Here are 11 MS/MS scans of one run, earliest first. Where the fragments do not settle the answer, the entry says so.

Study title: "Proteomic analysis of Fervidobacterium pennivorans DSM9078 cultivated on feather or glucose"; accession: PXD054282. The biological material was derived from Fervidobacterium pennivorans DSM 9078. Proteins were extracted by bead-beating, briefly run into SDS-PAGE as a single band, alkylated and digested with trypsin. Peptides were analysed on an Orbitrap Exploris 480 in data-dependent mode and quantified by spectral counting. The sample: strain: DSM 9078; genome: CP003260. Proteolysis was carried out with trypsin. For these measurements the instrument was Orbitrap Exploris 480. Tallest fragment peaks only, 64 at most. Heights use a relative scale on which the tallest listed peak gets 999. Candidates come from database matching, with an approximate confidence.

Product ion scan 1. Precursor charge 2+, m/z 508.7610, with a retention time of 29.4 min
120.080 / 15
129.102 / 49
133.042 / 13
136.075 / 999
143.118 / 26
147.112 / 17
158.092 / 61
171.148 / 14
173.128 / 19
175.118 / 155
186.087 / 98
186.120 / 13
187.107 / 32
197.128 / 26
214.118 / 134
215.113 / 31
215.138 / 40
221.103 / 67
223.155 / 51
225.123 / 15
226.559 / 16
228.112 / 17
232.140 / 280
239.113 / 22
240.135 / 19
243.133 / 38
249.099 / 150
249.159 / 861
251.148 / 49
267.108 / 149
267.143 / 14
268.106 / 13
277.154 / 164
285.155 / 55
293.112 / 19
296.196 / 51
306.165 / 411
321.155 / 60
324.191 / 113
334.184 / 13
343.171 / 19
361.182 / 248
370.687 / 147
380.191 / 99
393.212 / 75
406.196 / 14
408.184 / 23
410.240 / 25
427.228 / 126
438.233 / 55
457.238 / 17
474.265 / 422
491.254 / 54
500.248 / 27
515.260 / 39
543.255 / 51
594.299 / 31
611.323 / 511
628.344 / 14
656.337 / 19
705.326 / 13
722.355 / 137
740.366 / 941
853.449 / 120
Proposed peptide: YIEHIEGR
Probability: 99%
Not ruled out: n/a
Modifications: none; Formula: C45H69N13O14; Monoisotopic mass: 1015.5087 Da; Intensity explained: 85%; Order not shown by the fragments: none
Peaks accounted for: imm Y at 136.08 | y6 at 740.37 | a2 at 249.16 | y5 at 611.32 | y4 at 474.27 | y5^2+ at 306.17 | y2 at 232.14 | y3 at 361.18 | b2 at 277.15 | y1 at 175.12 | int. EH-H2O at 249.10 | int. EH at 267.11 | y6^2+ at 370.69 | y6-H2O at 722.36 | y7^2+ at 427.23 | y7 at 853.45 | int. IEH at 380.19 | y1-NH3 at 158.09 | b4 at 543.26 | int. HI-CO at 223.16 | int. HI at 251.15 | int. IE-CO at 215.14 | a4 at 515.26 | int. IE at 243.13 | y5-NH3 at 594.30 | y2-NH3 at 215.11 | parent-NH3^2+ at 500.25 | int. EH-CO at 239.11 | b5 at 656.34 | y3-H2O at 343.17 | y4-NH3 at 457.24 | int. IE-H2O at 225.12 | b3 at 406.20 | a5 at 628.34

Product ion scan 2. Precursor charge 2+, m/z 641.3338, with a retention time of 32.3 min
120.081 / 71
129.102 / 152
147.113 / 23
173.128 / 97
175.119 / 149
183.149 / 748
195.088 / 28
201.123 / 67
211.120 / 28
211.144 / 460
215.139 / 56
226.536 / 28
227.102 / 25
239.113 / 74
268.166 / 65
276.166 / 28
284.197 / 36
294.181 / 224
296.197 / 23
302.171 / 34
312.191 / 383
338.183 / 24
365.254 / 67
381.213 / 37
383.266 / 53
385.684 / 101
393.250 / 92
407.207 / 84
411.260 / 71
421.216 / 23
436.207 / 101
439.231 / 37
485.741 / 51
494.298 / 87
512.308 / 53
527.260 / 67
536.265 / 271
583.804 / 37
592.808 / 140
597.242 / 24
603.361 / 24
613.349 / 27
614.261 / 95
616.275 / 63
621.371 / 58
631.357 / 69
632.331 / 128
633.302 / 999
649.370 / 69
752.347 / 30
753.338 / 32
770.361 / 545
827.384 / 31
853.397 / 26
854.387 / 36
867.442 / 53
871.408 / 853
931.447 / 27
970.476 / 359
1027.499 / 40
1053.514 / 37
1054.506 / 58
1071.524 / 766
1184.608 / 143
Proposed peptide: PLTVTHPEMTR
Probability: 99%
Not ruled out: n/a
Modifications: none; Formula: C55H92N16O17S; Monoisotopic mass: 1280.6547 Da; Intensity explained: 90%; Order not shown by the fragments: P7-E8
Peaks accounted for: y5 at 633.30 | y7 at 871.41 | y9 at 1071.52 | a2 at 183.15 | y6 at 770.36 | b2 at 211.14 | b3 at 312.19 | y8 at 970.48 | y9^2+ at 536.27 | b3-H2O at 294.18 | y1 at 175.12 | y10 at 1184.61 | y10^2+ at 592.81 | parent-H2O^2+ at 632.33 | y6^2+ at 385.68 | y7^2+ at 436.21 | int. TV-CO at 173.13 | b4-H2O at 393.25 | b5-H2O at 494.30 | y3 at 407.21 | int. TH at 239.11 | b4 at 411.26 | b6-H2O at 631.36 | b6 at 649.37 | y9-H2O^2+ at 527.26 | int. TV at 201.12 | y5-NH3 at 616.28 | y9-NH3 at 1054.51 | a6 at 621.37 | int. LT at 215.14 | b5 at 512.31 | a4 at 383.27 | y8^2+ at 485.74 | int. TVTH at 439.23 | y9-H2O at 1053.51 | y10-H2O^2+ at 583.80 | a3 at 284.20 | y7-NH3 at 854.39 | int. TVT at 302.17 | y6-NH3 at 753.34 | y6-H2O at 752.35 | int. TH-CO at 211.12 | y2 at 276.17 | y7-H2O at 853.40 | int. PE at 227.10 | int. VTH at 338.18

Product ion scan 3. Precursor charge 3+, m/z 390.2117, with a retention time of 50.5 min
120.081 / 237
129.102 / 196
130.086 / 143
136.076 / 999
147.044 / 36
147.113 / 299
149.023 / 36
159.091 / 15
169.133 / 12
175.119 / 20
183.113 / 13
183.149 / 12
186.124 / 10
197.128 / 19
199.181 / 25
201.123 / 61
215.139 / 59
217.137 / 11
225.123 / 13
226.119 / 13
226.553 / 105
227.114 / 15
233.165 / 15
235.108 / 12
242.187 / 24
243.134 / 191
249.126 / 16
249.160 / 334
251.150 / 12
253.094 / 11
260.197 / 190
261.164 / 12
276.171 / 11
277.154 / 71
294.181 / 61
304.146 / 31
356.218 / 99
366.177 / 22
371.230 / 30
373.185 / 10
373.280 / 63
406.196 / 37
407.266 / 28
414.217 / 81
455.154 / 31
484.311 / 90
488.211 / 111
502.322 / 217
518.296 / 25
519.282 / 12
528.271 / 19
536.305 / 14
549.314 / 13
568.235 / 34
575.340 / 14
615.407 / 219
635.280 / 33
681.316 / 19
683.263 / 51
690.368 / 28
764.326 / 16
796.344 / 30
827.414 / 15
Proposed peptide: LDIHDSDILK
Probability: 99%
Not ruled out: n/a
Modifications: none; Formula: C51H85N13O18; Monoisotopic mass: 1167.6136 Da; Intensity explained: 26%; Order not shown by the fragments: D2-I3
Peaks accounted for: y1 at 147.11 | y1-H2O at 129.10 | y2 at 260.20 | y1-NH3 at 130.09 | y7^2+ at 414.22 | y3 at 373.28 | a2 at 201.12 | int. HDSD at 455.15 | b7 at 796.34 | y6 at 690.37 | y2-H2O at 242.19 | int. DIH at 366.18 | b6 at 681.32 | y9^2+ at 528.27 | y7 at 827.41 | y5 at 575.34

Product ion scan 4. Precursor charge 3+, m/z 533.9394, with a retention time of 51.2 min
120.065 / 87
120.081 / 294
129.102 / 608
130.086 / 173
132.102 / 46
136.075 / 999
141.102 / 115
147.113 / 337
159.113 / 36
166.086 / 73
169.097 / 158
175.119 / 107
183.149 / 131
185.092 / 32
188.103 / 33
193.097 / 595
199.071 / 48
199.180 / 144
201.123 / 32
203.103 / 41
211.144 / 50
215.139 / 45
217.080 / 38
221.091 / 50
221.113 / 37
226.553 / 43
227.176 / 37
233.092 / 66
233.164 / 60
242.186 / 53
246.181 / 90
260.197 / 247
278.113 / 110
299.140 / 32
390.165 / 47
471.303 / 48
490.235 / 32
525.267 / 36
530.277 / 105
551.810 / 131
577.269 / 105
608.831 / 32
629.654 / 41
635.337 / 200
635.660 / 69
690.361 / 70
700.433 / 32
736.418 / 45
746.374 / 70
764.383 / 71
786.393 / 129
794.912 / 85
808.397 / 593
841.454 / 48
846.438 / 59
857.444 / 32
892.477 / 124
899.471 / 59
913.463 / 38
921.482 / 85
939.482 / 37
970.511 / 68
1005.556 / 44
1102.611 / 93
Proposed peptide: GYYNPLKEPYEVK
Probability: 99%
Not ruled out: n/a
Modifications: none; Formula: C76H110N16O22; Monoisotopic mass: 1598.7981 Da; Intensity explained: 53%; Order not shown by the fragments: G1-Y2, P9-E11
Peaks accounted for: imm Y at 136.08 | y1-H2O at 129.10 | a2 at 193.10 | y1 at 147.11 | y5 at 635.34 | y1-NH3 at 130.09 | y9^2+ at 551.81 | int. PL-CO at 183.15 | y7 at 892.48 | int. YN at 278.11 | y9 at 1102.61 | y2 at 246.18 | y6 at 764.38 | y6-H2O at 746.37 | y11^2+ at 690.36 | int. LK at 242.19 | b2 at 221.09 | int. PL at 211.14 | int. EPY at 390.17 | y8 at 1005.56 | y10^2+ at 608.83

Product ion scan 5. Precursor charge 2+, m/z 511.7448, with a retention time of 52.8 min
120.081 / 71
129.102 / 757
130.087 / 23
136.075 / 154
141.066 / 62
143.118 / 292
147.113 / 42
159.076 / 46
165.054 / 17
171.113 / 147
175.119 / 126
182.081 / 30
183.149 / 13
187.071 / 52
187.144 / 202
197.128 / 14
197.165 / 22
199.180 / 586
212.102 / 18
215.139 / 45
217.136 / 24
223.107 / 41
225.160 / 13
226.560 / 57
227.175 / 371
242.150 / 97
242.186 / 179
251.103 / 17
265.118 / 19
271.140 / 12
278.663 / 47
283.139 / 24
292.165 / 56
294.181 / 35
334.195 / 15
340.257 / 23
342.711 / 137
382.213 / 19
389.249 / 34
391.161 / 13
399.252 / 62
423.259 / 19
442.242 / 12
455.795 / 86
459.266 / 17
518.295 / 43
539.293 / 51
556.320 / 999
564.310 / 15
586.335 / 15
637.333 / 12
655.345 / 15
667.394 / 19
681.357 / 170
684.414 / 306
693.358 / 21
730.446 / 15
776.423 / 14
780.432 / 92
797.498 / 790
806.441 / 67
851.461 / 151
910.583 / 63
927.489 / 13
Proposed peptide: ADSYYKLY
Probability: 40%
Not ruled out: n/a
Peaks accounted for: imm Y at 136.08 | b2 at 187.07 | a2 at 159.08 | y1 at 182.08 | y3 at 423.26 | y4 at 586.34

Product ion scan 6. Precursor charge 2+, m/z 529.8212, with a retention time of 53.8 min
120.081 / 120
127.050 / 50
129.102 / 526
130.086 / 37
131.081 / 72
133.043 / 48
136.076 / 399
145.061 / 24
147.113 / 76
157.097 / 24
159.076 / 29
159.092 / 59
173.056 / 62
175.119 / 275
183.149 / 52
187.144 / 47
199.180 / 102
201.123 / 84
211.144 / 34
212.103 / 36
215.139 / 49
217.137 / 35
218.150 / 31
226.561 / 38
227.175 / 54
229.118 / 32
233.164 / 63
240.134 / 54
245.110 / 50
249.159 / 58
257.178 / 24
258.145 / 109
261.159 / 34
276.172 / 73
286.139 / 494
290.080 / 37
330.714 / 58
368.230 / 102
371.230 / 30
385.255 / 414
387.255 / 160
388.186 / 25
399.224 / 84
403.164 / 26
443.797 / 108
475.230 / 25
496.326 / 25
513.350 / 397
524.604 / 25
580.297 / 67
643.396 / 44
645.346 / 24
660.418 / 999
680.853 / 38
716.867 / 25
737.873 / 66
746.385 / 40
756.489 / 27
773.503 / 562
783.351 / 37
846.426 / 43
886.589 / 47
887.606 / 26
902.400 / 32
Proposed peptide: GDILFKPLR
Probability: 99%
Not ruled out: n/a
Modifications: none; Formula: C50H83N13O12; Monoisotopic mass: 1057.6284 Da; Intensity explained: 67%; Order not shown by the fragments: G1-D2, P7-L8
Peaks accounted for: y5 at 660.42 | y6 at 773.50 | b3 at 286.14 | y3 at 385.26 | y4 at 513.35 | y1 at 175.12 | y6^2+ at 387.26 | imm F at 120.08 | a3 at 258.15 | y7^2+ at 443.80 | int. IL-CO at 199.18 | y3-NH3 at 368.23 | b4 at 399.22 | int. DI-CO at 201.12 | int. FK at 276.17 | int. LF-CO at 233.16 | b2 at 173.06 | y5^2+ at 330.71 | int. IL at 227.18 | int. PL-CO at 183.15 | y7 at 886.59 | y5-NH3 at 643.40 | int. PL at 211.14 | int. LF at 261.16 | int. DI at 229.12 | a4 at 371.23 | y4-NH3 at 496.33 | a2 at 145.06 | y4^2+ at 257.18

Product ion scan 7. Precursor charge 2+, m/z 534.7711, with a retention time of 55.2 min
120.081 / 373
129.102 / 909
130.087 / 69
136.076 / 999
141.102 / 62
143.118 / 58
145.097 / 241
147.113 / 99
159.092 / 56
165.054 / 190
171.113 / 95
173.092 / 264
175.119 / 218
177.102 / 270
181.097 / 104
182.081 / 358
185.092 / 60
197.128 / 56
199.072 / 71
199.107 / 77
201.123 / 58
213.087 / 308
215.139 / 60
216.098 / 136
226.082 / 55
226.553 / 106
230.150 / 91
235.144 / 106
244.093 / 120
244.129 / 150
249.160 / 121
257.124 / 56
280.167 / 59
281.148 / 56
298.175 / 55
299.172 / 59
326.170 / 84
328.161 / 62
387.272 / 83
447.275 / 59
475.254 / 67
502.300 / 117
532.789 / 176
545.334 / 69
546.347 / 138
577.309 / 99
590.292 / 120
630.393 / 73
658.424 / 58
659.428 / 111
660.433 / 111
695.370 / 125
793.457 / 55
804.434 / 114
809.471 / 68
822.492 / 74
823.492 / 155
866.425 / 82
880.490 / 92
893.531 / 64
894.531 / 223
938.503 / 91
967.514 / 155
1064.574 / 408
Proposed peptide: VAQQYPTVY
Probability: 75%
Not ruled out: n/a
Peaks accounted for: imm Y at 136.08 | y1 at 182.08 | b5 at 590.29 | b2 at 171.11 | b3 at 299.17 | a2 at 143.12 | y2 at 281.15

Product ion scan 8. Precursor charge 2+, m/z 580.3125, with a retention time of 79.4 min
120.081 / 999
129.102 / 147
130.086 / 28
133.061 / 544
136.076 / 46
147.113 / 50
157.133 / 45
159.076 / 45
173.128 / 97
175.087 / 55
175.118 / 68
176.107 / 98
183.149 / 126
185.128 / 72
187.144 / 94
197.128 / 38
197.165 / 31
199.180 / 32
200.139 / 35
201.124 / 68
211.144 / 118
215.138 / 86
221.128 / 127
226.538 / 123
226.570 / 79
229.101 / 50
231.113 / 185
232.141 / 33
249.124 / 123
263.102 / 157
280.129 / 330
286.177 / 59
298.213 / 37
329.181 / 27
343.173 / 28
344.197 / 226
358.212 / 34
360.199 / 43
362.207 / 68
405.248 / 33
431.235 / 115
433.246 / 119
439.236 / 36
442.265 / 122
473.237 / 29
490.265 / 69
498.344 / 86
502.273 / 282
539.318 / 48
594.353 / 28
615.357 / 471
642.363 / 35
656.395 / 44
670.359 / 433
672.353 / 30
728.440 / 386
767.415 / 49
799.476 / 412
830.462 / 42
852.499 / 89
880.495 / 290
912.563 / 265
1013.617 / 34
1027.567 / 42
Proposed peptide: KAELPMPIFN
Probability: 99%
Not ruled out: n/a
Modifications: none; Formula: C54H86N12O14S; Monoisotopic mass: 1158.6107 Da; Intensity explained: 41%; Order not shown by the fragments: K1-A2
Peaks accounted for: imm F at 120.08 | y1 at 133.06 | b6 at 670.36 | y2 at 280.13 | b8 at 880.50 | y2-NH3 at 263.10 | b4 at 442.27 | a8 at 852.50 | y4 at 490.27 | b7 at 767.42 | b5 at 539.32 | b9 at 1027.57 | int. LPMP at 439.24 | b2 at 200.14 | a6 at 642.36 | int. PIF at 358.21 | y4-NH3 at 473.24 | b3 at 329.18

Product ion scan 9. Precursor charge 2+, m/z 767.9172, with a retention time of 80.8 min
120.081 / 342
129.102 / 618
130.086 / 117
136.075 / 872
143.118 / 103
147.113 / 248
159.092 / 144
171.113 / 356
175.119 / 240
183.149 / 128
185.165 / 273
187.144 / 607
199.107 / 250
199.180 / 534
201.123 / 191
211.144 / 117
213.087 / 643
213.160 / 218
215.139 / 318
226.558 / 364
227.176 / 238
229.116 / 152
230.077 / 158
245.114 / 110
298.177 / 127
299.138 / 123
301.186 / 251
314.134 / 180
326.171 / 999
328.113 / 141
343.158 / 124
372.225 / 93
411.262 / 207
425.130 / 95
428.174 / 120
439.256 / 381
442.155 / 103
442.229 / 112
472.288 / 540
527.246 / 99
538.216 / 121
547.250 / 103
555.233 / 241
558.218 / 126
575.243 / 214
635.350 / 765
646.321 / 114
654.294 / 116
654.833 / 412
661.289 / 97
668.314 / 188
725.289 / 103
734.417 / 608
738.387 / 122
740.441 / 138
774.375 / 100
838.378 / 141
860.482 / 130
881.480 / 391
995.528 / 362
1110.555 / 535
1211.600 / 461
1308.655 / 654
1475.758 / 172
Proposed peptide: LLPTDNFVYPISR
Probability: 99%
Not ruled out: n/a
Modifications: none; Formula: C72H111N17O20; Monoisotopic mass: 1533.8191 Da; Intensity explained: 51%; Order not shown by the fragments: P10-S12
Peaks accounted for: imm Y at 136.08 | y5 at 635.35 | y11 at 1308.66 | y6 at 734.42 | y4 at 472.29 | y9 at 1110.56 | a2 at 199.18 | y10 at 1211.60 | y11^2+ at 654.83 | y7 at 881.48 | y8 at 995.53 | int. PT-CO at 171.11 | imm F at 120.08 | int. PT at 199.11 | y1 at 175.12 | b2 at 227.18 | int. PTDNF at 575.24 | int. IS at 201.12 | int. PTD at 314.13 | int. DN at 230.08 | int. LP-CO at 183.15 | int. PIS at 298.18 | int. PTDN at 428.17 | int. LP at 211.14 | y11-NH3^2+ at 646.32

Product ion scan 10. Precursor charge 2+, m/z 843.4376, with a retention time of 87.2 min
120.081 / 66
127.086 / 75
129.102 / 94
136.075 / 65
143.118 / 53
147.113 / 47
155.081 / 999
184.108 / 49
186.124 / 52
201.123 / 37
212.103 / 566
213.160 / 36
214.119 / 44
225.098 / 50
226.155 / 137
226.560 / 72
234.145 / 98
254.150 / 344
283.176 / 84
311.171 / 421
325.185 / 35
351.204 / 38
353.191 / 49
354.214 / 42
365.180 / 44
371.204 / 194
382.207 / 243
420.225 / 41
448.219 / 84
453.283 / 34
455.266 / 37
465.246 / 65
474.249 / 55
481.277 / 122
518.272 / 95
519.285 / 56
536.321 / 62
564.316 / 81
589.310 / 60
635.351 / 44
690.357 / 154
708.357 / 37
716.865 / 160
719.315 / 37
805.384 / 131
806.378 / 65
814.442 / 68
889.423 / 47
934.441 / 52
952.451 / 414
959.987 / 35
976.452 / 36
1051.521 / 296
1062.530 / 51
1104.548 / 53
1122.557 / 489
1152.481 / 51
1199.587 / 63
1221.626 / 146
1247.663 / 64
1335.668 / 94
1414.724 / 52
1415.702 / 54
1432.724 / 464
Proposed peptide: PGVPNVAVFDTAFHSK
Probability: 99%
Not ruled out: n/a
Modifications: none; Formula: C78H116N20O22; Monoisotopic mass: 1684.8573 Da; Intensity explained: 84%; Order not shown by the fragments: P1-G2
Peaks accounted for: b2 at 155.08 | int. PN at 212.10 | y10 at 1122.56 | y13 at 1432.72 | int. VPN at 311.17 | y8 at 952.45 | b3 at 254.15 | y9 at 1051.52 | int. PNVA at 382.21 | y3 at 371.20 | y13^2+ at 716.87 | y6 at 690.36 | y11 at 1221.63 | a3 at 226.16 | y7 at 805.38 | int. PNVAV at 481.28 | y2 at 234.15 | y4 at 518.27 | y1-H2O at 129.10 | y12 at 1335.67 | b5-NH3 at 448.22 | b6 at 564.32 | a2 at 127.09 | imm F at 120.08 | b5 at 465.25 | a6 at 536.32 | y5 at 589.31 | y13-NH3 at 1415.70 | y10-H2O at 1104.55 | int. NV-CO at 186.12 | y8-H2O at 934.44 | int. HS at 225.10 | y3-H2O at 353.19 | int. PN-CO at 184.11 | y1 at 147.11 | int. NV at 214.12 | b7 at 635.35 | b4 at 351.20 | y13-NH3^2+ at 708.36

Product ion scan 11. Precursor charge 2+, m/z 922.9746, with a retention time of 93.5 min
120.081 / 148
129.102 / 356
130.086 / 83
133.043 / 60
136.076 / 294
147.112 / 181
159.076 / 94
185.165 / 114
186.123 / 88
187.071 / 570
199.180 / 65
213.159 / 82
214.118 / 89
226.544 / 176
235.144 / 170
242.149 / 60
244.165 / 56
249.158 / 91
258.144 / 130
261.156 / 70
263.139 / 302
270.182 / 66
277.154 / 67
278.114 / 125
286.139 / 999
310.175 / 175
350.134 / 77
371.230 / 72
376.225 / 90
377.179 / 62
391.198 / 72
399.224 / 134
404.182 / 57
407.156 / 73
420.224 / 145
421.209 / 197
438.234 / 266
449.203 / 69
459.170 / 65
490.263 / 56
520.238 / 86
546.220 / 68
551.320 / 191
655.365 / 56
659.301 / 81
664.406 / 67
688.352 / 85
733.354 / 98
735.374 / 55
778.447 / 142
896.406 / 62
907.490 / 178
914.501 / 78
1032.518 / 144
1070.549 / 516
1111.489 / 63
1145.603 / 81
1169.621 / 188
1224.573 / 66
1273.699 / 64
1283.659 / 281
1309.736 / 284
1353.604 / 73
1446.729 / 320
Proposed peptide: EEEALKIAIEDIETNK
Probability: 80%
Not ruled out: n/a
Peaks accounted for: y1-H2O at 129.10 | y1 at 147.11 | y9 at 1032.52 | y1-NH3 at 130.09 | y10 at 1145.60 | y2 at 261.16 | b4 at 459.17 | y11 at 1273.70